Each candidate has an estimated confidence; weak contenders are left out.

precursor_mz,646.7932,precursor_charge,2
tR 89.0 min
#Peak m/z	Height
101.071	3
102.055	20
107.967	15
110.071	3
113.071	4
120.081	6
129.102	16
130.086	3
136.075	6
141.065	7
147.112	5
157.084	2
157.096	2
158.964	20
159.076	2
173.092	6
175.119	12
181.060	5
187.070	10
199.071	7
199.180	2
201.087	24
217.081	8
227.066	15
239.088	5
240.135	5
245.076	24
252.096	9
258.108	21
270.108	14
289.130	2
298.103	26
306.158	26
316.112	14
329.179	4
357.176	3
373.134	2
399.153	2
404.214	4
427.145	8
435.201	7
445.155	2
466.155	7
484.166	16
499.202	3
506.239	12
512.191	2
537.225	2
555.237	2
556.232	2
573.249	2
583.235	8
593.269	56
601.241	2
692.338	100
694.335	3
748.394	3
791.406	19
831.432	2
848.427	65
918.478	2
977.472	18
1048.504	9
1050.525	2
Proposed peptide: EDAEGVVSAEMR
Certainty: high, 99%
Molecular formula: C51H85N15O22S | Mass error: +0.3 ppm | Observed mass: 1291.572 Da
Assignments:
y1	175.12
y2	306.16
y3	435.20
y4	506.24
y5	593.27
y6	692.34
y7	791.41
y8	848.43
y9	977.47
y10	1048.50
b2	245.08
b3	316.11
b4	445.16
b6	601.24
y2-NH3	289.13
b2-H2O	227.07
b3-H2O	298.10
b4-H2O	427.15
b5-H2O	484.17
b6-H2O	583.24
a1	102.06
a2	217.08
a6	573.25
internal GV-CO	129.10
internal SA-H2O	141.07
internal GV	157.10
internal SA	159.08
internal AE-CO	173.09
internal DA	187.07
internal AE	201.09
internal AEG	258.11
internal AEGV	357.18
internal DAEG	373.13

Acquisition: Organism(s): Arabidopsis thaliana. Sample details: material: seedling nuclei; time: 10 days old; genotype: DEK3 T313D-GFP (phospho-mimic); treatment: GFP immunoprecipitation; extract: anti-GFP pull-down of cross-linked nuclear extract. The sample was digested using trypsin. Instrument: Q Exactive, HCD.